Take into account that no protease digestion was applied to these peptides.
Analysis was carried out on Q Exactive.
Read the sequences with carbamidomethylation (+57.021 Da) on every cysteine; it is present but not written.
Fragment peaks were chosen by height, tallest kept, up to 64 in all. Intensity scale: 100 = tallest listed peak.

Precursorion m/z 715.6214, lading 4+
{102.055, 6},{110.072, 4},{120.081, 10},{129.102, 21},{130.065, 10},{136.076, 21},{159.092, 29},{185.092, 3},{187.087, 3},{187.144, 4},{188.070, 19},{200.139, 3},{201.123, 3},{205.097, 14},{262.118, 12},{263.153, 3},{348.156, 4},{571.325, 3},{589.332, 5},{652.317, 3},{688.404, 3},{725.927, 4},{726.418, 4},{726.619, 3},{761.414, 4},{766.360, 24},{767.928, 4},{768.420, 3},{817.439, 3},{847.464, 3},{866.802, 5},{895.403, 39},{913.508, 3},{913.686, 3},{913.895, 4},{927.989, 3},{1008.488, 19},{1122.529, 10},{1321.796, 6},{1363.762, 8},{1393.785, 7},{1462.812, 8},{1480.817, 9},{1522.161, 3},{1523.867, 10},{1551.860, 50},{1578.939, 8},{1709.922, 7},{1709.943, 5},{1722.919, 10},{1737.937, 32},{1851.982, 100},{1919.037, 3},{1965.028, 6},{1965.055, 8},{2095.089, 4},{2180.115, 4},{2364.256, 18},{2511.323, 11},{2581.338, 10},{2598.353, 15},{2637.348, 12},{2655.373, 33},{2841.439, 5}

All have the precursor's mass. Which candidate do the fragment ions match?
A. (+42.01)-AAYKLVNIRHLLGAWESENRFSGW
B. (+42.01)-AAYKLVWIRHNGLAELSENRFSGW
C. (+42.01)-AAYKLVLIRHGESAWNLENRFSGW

C. Matched b and y fragment ions: 16 for A, 15 for B and 21 for C.

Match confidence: firm, 99%
Marked peaks: 1851.98: b(16), 1551.86: b(14), 895.40: y(7), 2655.37: b(23), 1737.94: b(15), 159.09: imm W, 766.36: y(6), 136.08: imm Y, 1008.49: y(8), 2364.26: b(20), 2598.35: b(22), 205.10: y(1), 2637.35: b(23)-18, 262.12: y(2), 2511.32: b(21), 120.08: imm F, 1523.87: a(14), 2581.34: b(22)-17, 1122.53: y(9), 1480.82: b(13), 1462.81: b(13)-18, 1965.06: b(17), 1393.79: b(12), 102.06: imm E, 589.33: b(5), 1709.94: a(15), 348.16: b(3), 767.93: b(14)-17^2, 110.07: imm H, 571.33: b(5)-18, 652.32: y(5), 185.09: b(2), 187.09: y(1)-18, 688.40: b(6)